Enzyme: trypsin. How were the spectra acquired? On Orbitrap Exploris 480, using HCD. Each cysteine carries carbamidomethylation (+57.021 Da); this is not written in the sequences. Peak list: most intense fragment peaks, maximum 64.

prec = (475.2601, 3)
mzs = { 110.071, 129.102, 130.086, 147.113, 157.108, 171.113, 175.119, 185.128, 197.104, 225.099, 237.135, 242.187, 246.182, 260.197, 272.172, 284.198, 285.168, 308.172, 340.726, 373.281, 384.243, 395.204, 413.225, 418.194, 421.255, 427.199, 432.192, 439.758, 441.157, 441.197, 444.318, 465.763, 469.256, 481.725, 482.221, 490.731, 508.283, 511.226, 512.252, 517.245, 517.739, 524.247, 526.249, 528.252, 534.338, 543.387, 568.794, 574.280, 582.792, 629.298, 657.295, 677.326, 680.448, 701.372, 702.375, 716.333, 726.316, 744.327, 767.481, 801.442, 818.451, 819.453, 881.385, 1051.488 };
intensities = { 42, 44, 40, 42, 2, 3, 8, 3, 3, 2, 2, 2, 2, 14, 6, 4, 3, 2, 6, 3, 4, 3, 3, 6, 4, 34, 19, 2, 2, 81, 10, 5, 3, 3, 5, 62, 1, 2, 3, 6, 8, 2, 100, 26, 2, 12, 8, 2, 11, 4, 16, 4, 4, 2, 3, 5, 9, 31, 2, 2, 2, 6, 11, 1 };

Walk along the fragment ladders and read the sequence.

The neutral mass is 1422.758 Da for the 3+ precursor at m/z 475.2601.

Starting from water plus a proton (19.018), the y series reads from the C-terminus:
y1 147.113: +128.095 = K
y2 260.197: +113.084 = L/I
y3 373.281: +113.084 = L/I
y4 444.318: +71.037 = A
y5 543.387: +99.069 = V
y6 680.448: +137.061 = H
y7 767.481: +87.033 = S
The whole peptide (MH+) lies 656.28 above the last y ion, matching a stretch of undetermined residues

b series read N-terminus first; origin at a proton (1.007):
b2 285.168: +284.161 = possibly Q + R (order not shown)
b3 413.225: +128.057 = Q
b4 528.252: +115.027 = D
b5 657.295: +129.043 = E
b6 744.327: +87.032 = S
b7 881.385: +137.058 = H
b9 1051.488: +170.103 = possibly A + V, or G + L/I (order not shown)
Remaining mass between the last b ion and MH+ - H2O: 354.27 = a stretch of undetermined residues

These steps get as far as (284.161 Da)QDESHVALLK, leaving the gaps open. Leu and Ile weigh the same, so both are written L.

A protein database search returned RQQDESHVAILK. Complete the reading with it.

RQ weighs 284.160, for the gap of 284.161.
Whole peptide: calculated 1422.758 Da, measured 1422.758.

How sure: 0.99
Fragment annotation: y1 147.113, y2 260.197, y3 373.281, y4 444.318, y5 543.387, y6 680.448, y6++ 340.726, y7 767.481, y7++ 384.243, b2 285.168, b3 413.225, b4 528.252, b5 657.295, b6 744.327, b7 881.385, b7++ 441.197, b8++ 490.731, b9 1051.488, b9++ 526.249, b10++ 582.792, y1-H2O 129.102, y1-NH3 130.086, y2-H2O 242.187, y8-H2O++ 439.758, b4-NH3 511.226, b6-H2O 726.316, b7-H2O++ 432.192, b8-H2O++ 481.725, b8-NH3++ 482.221, b9-H2O++ 517.245, b9-NH3++ 517.739, b10-NH3++ 574.280, a5 629.298, a6 716.333, p-H2O+++ 469.256, int VA 171.113, int AI 185.128, int SH-CO 197.104, int SH 225.099, int HV 237.135, int VAI 284.198, int HVA 308.172, int SHVA 395.204, int HVAI 421.255, Imm-H 110.071